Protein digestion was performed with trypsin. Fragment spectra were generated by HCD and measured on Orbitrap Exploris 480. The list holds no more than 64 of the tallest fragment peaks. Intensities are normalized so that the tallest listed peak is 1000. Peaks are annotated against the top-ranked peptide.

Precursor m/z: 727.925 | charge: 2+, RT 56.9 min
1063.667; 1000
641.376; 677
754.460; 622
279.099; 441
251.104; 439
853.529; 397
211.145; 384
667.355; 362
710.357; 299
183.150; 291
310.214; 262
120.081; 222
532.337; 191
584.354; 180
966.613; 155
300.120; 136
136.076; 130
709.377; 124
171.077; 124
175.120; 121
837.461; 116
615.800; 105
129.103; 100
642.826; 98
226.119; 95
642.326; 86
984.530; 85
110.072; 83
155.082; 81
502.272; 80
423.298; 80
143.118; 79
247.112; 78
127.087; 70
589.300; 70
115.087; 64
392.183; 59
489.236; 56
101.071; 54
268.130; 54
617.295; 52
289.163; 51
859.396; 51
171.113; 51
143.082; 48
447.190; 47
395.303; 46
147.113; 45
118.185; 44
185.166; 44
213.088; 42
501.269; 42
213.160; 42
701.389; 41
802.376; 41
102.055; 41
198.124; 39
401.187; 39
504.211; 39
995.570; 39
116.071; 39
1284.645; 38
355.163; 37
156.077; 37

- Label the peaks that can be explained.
  Q immonium = 101.071 | internal GP-CO = 127.087 | Y immonium = 136.076 | internal LG-CO = 143.118 | internal GP = 155.082 | internal LG = 171.113 | y1 = 175.120 | internal LP-CO = 183.150 | internal LV-CO = 185.166 | internal PQ-CO = 198.124 | internal LP = 211.145 | internal LV = 213.160 | internal PQ = 226.119 | a2 = 251.104 | b2 = 279.099 | internal PLV = 310.214 | b3 = 392.183 | internal LPLV = 423.298 | b4 = 489.236 | y10^2 = 532.337 | y5 = 584.354 | y6 = 641.376 | b6 = 701.389 | y7 = 754.460 | y8 = 853.529 | y9 = 966.613 | y10 = 1063.667

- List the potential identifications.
  1) DYLPLVLGPQALR (confidence 99%)

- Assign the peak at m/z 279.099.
  Ion b2 is the peak at m/z 279.099: the first 2 residues (DY), charge 1+.

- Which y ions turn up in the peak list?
  y1, y5, y6, y7, y8, y9 and y10.

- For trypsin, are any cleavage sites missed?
  Missed cleavages: none.